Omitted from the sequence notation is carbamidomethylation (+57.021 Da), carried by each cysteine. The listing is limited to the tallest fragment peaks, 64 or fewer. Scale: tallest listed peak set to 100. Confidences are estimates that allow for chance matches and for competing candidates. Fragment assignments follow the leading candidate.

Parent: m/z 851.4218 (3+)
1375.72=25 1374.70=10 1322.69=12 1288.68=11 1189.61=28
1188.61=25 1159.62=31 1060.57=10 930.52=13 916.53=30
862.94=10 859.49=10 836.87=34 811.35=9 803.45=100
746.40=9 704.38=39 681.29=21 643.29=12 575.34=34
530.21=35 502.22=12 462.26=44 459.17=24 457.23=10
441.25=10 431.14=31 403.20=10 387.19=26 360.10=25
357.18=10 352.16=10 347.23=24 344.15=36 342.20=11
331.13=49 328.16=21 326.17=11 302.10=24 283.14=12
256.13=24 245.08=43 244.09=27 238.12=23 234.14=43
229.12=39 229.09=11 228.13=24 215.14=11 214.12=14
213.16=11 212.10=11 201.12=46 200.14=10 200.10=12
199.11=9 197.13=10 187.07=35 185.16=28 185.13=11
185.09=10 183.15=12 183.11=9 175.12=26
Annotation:
ion	m/z
y2	234.14
y3	347.23
y4	462.26
y5	575.34
y6	704.38
y7	803.45
y8	916.53
y10	1159.62
y11	1322.69
y15^2+	862.94
b2	187.07
b3	302.10
b4	431.14
b5	530.21
b6	643.29
b8-17	811.35
a5	502.22
internal PSA-18	238.12
internal PSA	256.13
internal ANP	283.14
internal EVL	342.20
internal DEV	344.15
internal DQI	357.18
internal DDE	360.10
internal PSAF	403.20
internal DEVL	457.23
internal DDEV	459.17
internal PSAFYD	681.29
First choice: ADDEVLANPSAFYDQIVEIDLSK
Confidence: 0.99
Runners-up: none close
Mods: none
Molecular formula: C113H174N26O41
Error: +4.1 ppm
Intensity explained: 52%
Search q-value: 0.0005

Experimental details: Protease: trypsin. These are HCD spectra acquired on Q Exactive.